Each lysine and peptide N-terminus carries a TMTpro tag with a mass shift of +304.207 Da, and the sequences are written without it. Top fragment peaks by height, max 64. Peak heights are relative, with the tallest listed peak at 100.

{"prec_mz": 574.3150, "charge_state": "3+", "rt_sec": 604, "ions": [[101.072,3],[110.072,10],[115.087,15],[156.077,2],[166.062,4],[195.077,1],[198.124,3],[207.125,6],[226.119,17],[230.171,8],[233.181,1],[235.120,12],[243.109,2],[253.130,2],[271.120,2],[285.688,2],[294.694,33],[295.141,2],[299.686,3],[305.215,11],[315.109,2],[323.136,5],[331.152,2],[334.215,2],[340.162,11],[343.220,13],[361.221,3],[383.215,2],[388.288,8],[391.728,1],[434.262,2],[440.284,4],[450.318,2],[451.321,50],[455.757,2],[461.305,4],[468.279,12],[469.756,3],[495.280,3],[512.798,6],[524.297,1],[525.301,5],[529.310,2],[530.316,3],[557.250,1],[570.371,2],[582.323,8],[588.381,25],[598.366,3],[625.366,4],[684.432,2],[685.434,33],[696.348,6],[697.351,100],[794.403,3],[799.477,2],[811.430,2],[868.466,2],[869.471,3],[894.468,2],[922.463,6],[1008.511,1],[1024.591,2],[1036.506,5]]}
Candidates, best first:
1. YGGDPQNPHK (0.99)
Modified residues: only the fixed ones; Elemental formula: C64[13C]14H119N17[15N]4O22; Precursor mass error: +2.4 ppm; Matched intensity: 78%; Bonds covered: 9 of 9; From protein: Large ribosomal subunit protein uL30m (Mrpl30, Q9D7N6); Protein's organism: Mus musculus; Measured neutral mass: 1719.923 Da
Explained peaks: 101.072 immonium Q; 110.072 immonium H; 198.124 internal-PQ-CO; 207.125 internal-PH-CO; 226.119 internal-PQ; 235.120 internal-PH; 243.109 internal-QN; 294.694 y2 2+; 305.215 cleaved tag; 340.162 internal-PQN; 343.220 y3 2+; 391.728 y4-NH3 2+; 440.284 a1; 451.321 y1; 455.757 y5-NH3 2+; 468.279 b1; 512.798 y6 2+; 525.301 b2; 570.371 y2-H2O; 582.323 b3; 588.381 y2; 685.434 y3; 697.351 b4; 794.403 b5; 799.477 y4; 894.468 a6; 922.463 b6; 1008.511 a7; 1024.591 y6; 1036.506 b7

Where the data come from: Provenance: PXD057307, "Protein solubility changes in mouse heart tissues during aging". The origin of the sample is Mus musculus. Recorded for this sample: material: heart tissue; fraction: 31. Digestion protease: trypsin. Spectra from Q Exactive HF, fragmentation method HCD.